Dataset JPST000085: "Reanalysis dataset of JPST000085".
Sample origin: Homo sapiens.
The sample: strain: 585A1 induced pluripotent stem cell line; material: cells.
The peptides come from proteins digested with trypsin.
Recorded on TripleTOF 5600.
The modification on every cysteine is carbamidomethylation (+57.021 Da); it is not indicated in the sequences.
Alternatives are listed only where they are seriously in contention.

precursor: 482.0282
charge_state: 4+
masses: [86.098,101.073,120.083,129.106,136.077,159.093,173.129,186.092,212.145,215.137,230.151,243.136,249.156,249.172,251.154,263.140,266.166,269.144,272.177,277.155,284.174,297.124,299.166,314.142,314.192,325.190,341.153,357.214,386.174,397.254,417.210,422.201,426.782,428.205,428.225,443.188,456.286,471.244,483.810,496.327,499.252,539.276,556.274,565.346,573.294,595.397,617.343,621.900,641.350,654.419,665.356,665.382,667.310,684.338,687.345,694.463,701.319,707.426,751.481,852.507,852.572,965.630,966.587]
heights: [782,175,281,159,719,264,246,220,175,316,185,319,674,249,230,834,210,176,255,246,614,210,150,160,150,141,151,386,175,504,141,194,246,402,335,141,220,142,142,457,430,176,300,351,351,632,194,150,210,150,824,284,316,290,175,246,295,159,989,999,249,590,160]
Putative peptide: IEANAGQLYLTGVVVLHK
Certainty: 0.99
Elemental formula: C88H145N23O25
Calculated monoisotopic mass: 1924.0782 Da
Intensity explained: 41%
From protein: U4/U6 small nuclear ribonucleoprotein Prp3 (PRPF3, O43395)
Position in protein: 560-577
Taxon: Homo sapiens
Observed mass: 1924.084 Da
Residues the ladder does not order: I1-E2, A3-N4, L8-Y9, L10-T11, H17-K18
Explained peaks:
86.10,Imm-L/I
101.07,Imm-Q
136.08,Imm-Y
215.14,a2+
243.14,b2+
284.17,y2+
357.21,internal TGVV
397.25,y3+
428.23,b4+
496.33,y4+
499.25,b5+
556.27,b6+
595.40,y5+
667.31,b7-NH3+
684.34,b7+
694.46,y6+
751.48,y7+
965.63,y9+